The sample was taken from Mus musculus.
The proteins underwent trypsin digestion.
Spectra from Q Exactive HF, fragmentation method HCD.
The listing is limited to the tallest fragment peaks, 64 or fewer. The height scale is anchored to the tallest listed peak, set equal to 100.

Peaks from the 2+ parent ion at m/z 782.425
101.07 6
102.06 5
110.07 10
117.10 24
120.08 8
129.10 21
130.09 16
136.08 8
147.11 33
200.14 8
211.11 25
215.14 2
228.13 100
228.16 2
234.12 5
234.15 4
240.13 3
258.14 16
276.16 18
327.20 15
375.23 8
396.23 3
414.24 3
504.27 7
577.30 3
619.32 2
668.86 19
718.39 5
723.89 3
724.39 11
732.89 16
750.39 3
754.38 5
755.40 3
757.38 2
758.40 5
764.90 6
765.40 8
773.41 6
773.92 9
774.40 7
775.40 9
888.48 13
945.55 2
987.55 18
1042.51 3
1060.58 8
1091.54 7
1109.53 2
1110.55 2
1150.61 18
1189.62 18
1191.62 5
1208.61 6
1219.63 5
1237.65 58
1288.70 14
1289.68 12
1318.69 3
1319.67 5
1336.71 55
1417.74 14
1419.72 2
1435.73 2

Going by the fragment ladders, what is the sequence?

With a charge of 2+, the precursor at m/z 782.425 amounts to 1562.835 Da as a neutral molecule.

y ladder, starting at 19.018 for water plus a proton, read from the C-terminus:
y1 147.11: +128.09 = K
y2 276.16: +129.05 = E
y3 375.23: +99.07 = V
y4 504.27: +129.04 = E
y6 775.40: +271.13 = a mass that would fit D + R
y7 888.48: +113.08 = L/I
y8 987.55: +99.07 = V
y9 1150.61: +163.06 = Y
y10 1237.65: +87.04 = S
y11 1336.71: +99.06 = V
Gap from the last y ion to MH+: 227.13 = a mass that would fit A + R, or L/I + N, or Q + V

Beginning at a proton (1.007), read the b ions from the N-terminus:
b2 228.13: +227.12 = a mass that would fit A + R, or L/I + N, or Q + V
b3 327.20: +99.07 = V
b4 414.24: +87.04 = S
b5 577.30: +163.06 = Y
b 945.55: +368.25 = a gap, not read here
b 1060.58: +115.03 = D
b 1189.62: +129.04 = E
b 1288.70: +99.08 = V
b 1417.74: +129.04 = E
What is left from the last b ion to MH+ less water: 128.09 = K

The complement of y 775.40 lies 156.10 from b 945.55: R

Result: <227.12>VSYVLRDEVEK, incomplete where a mass is shown. I and L are not distinguished.

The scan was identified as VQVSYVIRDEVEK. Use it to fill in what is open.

The gap of 227.12 is VQ, calculated 227.127.
The peptide's calculated mass is 1562.830 Da.

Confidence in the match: 0.99
What each peak is: b2 228.13, y10 1237.65, y11 1336.71, y1 147.11, b2-17 211.11, y1-18 129.10, y11(2+) 668.86, y2 276.16, y9 1150.61, y8 987.55, b10 1189.62, y1-17 130.09, y12(2+) 732.89, y2-18 258.14, b3 327.20, b11 1288.70, b12 1417.74, y7 888.48, parent-17(2+) 773.92, y6 775.40, a2 200.14, imm. Y 136.08, b9 1060.58, y3 375.23, y4 504.27, parent-18(2+) 773.41, imm. Q 101.07, y11-17 1319.67, imm. E 102.06, y10-18 1219.63, b4-18 396.23, b5 577.30, b4 414.24, y10(2+) 619.32, b8 945.55, y6-18 757.38